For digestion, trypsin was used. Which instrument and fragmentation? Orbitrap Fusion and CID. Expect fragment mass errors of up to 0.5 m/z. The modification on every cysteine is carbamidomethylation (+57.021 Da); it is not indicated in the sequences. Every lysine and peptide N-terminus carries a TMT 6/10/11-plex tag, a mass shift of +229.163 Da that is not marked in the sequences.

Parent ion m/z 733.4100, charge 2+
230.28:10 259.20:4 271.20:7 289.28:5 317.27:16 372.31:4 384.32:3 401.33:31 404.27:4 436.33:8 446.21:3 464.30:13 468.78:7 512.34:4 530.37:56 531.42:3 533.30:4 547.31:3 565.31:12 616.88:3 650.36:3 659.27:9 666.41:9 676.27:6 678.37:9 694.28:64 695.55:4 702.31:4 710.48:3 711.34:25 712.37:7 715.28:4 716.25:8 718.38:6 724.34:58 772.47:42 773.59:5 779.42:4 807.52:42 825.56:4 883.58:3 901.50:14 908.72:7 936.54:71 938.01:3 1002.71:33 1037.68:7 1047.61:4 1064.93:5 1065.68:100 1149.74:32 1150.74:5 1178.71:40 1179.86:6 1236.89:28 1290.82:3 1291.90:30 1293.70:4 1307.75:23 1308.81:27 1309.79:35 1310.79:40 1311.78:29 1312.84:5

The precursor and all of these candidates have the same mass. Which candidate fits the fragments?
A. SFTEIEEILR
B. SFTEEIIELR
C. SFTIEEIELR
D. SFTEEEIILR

A, peptide SFTEIEEILR.

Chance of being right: 99%
Fragment matches: y2-NH3 (271.20); a1 (289.28); b1 (317.27); y3-NH3 (384.32); y3 (401.33); a2 (436.33); b2-H2O (446.21); b2 (464.30); y4-H2O (512.34); y4 (530.37); y4 13C (531.42); b3-H2O (547.31); b3 (565.31); y5 (659.27); a4 (666.41); b4 (694.28); prec-H2O^2 (724.34); y6 (772.47); y6 13C (773.59); b5 (807.52); y7-H2O (883.58); y7 (901.50); b6 (936.54); y8 (1002.71); a7 (1037.68); b7-H2O (1047.61); b7 (1065.68); y9 (1149.74); b8 (1178.71); b8 13C (1179.86)